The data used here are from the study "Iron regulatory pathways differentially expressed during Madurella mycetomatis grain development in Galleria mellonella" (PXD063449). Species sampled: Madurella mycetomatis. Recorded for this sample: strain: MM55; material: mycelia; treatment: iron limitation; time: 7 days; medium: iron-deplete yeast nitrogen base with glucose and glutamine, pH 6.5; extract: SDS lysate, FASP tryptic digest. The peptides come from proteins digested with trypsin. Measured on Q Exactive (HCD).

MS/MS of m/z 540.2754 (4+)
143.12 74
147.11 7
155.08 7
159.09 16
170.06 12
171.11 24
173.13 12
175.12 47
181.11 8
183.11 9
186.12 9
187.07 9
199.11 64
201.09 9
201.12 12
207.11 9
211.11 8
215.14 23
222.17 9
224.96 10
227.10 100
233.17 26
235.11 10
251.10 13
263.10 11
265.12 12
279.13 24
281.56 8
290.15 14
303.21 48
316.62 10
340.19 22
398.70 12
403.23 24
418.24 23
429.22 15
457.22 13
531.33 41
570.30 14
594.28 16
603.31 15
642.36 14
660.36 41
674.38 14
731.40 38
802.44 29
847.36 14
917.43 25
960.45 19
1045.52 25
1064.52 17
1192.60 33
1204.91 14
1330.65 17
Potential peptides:
1) AVPEIFTAHFNEAAELDRK	0.90
Formula: C97H148N26O30 | Monoisotopic mass: 2157.0855 Da | Precursor mass error: -6.0 ppm | Explained intensity: 38% | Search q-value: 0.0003 | Precursor neutral mass: 2157.072 Da | Order taken from the database: A1-V2, P3-H9, N11-E12
Fragment matches: a2 = 143.12, y1 = 147.11, b2 = 171.11, y2 = 303.21, int. PEI = 340.19, y3 = 418.24, int. FTAH = 457.22, y4 = 531.33, y5-18 = 642.36, y5 = 660.36, y6 = 731.40, y7 = 802.44, y9 = 1045.52, y10 = 1192.60